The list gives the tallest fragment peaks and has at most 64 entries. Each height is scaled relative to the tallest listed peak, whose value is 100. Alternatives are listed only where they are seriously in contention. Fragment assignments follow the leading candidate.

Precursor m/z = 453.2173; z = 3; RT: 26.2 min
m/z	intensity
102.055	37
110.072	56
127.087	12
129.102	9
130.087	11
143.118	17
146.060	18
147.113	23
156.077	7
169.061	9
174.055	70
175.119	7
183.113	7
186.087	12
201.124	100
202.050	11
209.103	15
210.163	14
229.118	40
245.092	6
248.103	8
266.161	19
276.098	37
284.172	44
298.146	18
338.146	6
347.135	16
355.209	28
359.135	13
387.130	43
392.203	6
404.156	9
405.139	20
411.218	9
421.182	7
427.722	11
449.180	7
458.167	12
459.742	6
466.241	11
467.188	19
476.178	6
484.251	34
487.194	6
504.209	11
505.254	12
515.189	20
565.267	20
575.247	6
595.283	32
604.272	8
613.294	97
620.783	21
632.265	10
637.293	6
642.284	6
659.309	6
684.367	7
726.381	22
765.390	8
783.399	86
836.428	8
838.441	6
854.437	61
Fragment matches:
102.055	imm. E
110.072	imm. H
129.102	y1-H2O
130.087	y1-NH3
147.113	y1
201.124	a2
209.103	int(AH)
229.118	b2
248.103	int(GW[Dioxidation]-CO)
266.161	y2-H2O
276.098	int(GW[Dioxidation])
284.172	y2
298.146	y5-H2O^2
338.146	int(EAH)
347.135	int(GW[Dioxidation]A)
355.209	y3
387.130	int(EGW[Dioxidation]-H2O)
392.203	y7^2
404.156	int(GW[Dioxidation]AG)
405.139	int(EGW[Dioxidation])
427.722	y8^2
466.241	y4-H2O
467.188	int(EEAH)
476.178	int(EGW[Dioxidation]A)
484.251	y4
504.209	b4
565.267	y10^2
575.247	b5
595.283	y5-H2O
604.272	a6
613.294	y5
620.783	y11-H2O^2
632.265	b6
726.381	y6
765.390	y7-H2O
783.399	y7
836.428	y8-H2O
854.437	y8
Rank 1: VEGW[Dioxidation]AGIEEAHK (fairly high)
Calculated monoisotopic mass: 1356.6310 Da
Precursor mass error: -0.7 ppm
Matched intensity: 77%
Protein match: Inorganic pyrophosphatase (ppa, Q0KDM7)
Protein positions: 153-164

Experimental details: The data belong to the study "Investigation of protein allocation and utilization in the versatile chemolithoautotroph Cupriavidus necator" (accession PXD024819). Sample organism: Cupriavidus necator H16. Sample conditions: strain: H16 (DSM 428); genome: GCA_000009285.2; material: whole cells; setting: chemostat steady state; medium: minimal medium, ammonium limitation (fructose carbon source); dilution rate: 0.20 per hour. The peptides come from proteins digested with trypsin. Instrument: Q Exactive HF; fragmentation: HCD.